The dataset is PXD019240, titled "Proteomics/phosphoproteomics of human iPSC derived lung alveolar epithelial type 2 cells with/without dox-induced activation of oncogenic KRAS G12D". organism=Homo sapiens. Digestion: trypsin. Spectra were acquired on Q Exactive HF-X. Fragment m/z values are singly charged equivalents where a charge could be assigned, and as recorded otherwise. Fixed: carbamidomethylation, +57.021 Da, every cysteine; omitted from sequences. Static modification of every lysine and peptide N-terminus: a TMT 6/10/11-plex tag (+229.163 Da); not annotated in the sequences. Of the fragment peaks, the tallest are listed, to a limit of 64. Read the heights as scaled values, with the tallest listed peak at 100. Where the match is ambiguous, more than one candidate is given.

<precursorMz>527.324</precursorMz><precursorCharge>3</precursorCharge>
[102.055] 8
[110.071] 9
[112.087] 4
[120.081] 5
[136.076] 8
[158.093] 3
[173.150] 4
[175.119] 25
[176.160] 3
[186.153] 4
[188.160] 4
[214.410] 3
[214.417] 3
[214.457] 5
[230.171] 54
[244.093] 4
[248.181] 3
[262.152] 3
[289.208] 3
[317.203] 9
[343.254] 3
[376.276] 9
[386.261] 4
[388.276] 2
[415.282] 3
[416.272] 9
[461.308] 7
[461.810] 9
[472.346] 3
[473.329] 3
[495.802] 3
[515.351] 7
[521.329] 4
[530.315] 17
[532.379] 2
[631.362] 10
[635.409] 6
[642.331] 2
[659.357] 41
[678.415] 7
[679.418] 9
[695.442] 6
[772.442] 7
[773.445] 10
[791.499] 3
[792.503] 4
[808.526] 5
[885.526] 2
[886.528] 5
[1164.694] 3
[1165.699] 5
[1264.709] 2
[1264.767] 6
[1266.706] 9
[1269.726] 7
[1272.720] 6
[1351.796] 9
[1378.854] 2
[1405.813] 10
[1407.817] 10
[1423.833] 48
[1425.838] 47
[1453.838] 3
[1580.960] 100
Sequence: SVNELIYKR
Assignment confidence: high, 99%
Alternatives: none in contention
Formula: C66[13C]8H124N16[15N]2O19
Share of listed intensity explained: 39%
Cleavages seen: 8 of 8
Taxon: Homo sapiens
Measured neutral mass: 1578.950 Da
Residues the ladder does not order: none
Identified fragments: 230.171 whole tag; 659.357 b4; 175.119 y1; 530.315 b3; 631.362 a4; 317.203 b1; 416.272 b2; 136.076 imm. Y; 102.055 imm. E; 678.415 y3-NH3; 461.308 y5^2; 515.351 y2-NH3; 772.442 b5; 695.442 y3; 808.526 y4; 112.087 imm. R-NH3; 791.499 y4-NH3; 1164.694 y7; 289.208 a1; 158.093 y1-NH3; 388.276 a2; 885.526 b6; 532.379 y2; 642.331 b4-NH3